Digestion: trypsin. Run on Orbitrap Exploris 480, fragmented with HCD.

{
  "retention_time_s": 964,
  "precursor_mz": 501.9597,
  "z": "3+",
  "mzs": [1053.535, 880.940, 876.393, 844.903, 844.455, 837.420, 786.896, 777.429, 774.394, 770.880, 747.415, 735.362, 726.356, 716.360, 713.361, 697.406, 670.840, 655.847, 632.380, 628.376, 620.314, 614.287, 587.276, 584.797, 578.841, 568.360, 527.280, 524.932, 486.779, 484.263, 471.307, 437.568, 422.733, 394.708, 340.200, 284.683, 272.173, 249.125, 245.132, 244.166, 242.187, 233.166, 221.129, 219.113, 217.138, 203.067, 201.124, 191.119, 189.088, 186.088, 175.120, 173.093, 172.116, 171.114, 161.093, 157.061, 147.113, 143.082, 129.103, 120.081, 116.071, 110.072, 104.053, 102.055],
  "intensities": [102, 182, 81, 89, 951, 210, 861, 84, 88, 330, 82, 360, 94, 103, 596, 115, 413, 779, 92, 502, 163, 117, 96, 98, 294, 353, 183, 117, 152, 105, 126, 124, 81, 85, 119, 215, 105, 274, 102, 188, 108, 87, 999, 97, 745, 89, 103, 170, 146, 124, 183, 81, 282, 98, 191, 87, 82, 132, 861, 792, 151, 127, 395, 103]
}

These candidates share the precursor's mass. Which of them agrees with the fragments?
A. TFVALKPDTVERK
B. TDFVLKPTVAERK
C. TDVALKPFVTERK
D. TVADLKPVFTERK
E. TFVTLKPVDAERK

Answer: A, TFVALKPDTVERK. Matches among the b and y ions: 8 for A, 1 for B, 3 for C, 3 for D and 4 for E.

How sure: 99%
Fragment assignments:
  221.129 a(2)
  844.455 y(7)
  129.103 y(1)-H2O
  120.081 imm(F)
  628.376 y(11)^2
  578.841 y(10)^2
  249.125 b(2)
  486.779 y(8)^2
  102.055 imm(E)
  632.380 y(5)
  747.415 y(6)
  147.113 y(1)
  422.733 y(7)^2